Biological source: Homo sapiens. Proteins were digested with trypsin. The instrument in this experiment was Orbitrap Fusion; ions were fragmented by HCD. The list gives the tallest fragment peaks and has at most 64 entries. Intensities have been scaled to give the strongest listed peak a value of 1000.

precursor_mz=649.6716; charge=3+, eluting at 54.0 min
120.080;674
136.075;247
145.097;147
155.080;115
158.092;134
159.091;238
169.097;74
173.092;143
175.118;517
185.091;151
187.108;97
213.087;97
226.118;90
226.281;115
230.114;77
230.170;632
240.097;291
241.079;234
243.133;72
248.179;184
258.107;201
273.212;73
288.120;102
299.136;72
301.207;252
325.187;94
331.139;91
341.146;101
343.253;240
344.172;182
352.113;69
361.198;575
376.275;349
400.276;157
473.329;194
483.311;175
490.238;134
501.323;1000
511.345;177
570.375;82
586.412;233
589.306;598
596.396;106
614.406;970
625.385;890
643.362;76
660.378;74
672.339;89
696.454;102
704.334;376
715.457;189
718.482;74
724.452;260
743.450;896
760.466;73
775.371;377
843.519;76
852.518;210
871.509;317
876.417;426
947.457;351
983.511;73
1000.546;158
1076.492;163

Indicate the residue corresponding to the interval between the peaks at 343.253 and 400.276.
Delta = 57.023; match: glycine (G) (residue mass 57.021).

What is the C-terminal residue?
That is arginine (R).

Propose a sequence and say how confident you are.
1. (+229.16)-LGTLEQEATADVEWR (near certain, 99%)

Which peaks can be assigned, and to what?
175.118 is y1 | 361.198 is y2 | 490.238 is y3 | 589.306 is y4 | 704.334 is y5 | 775.371 is y6 | 876.417 is y7 | 947.457 is y8 | 1076.492 is y9 | 343.253 is b1 | 400.276 is b2 | 501.323 is b3 | 614.406 is b4 | 743.450 is b5 | 871.509 is b6 | 1000.546 is b7 | 158.092 is y1-NH3 | 344.172 is y2-NH3 | 483.311 is b3-H2O | 596.396 is b4-H2O | 983.511 is b7-NH3 | 473.329 is a3 | 586.412 is a4 | 715.457 is a5 | 145.097 is internal AT-CO | 155.080 is internal AT-H2O | 173.092 is internal AT | 230.114 is internal EQ-CO | 240.097 is internal EQ-H2O | 243.133 is internal LE | 258.107 is internal EQ | 288.120 is internal TAD | 159.091 is immonium W | 230.170 is cleaved tag

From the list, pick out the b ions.
b1, b2, b3, b4, b5, b6 and b7.

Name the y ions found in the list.
y1, y2, y3, y4, y5, y6, y7, y8 and y9.

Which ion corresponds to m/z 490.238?
The peak at m/z 490.238 is y3: the last 3 residues (EWR), charge 1+.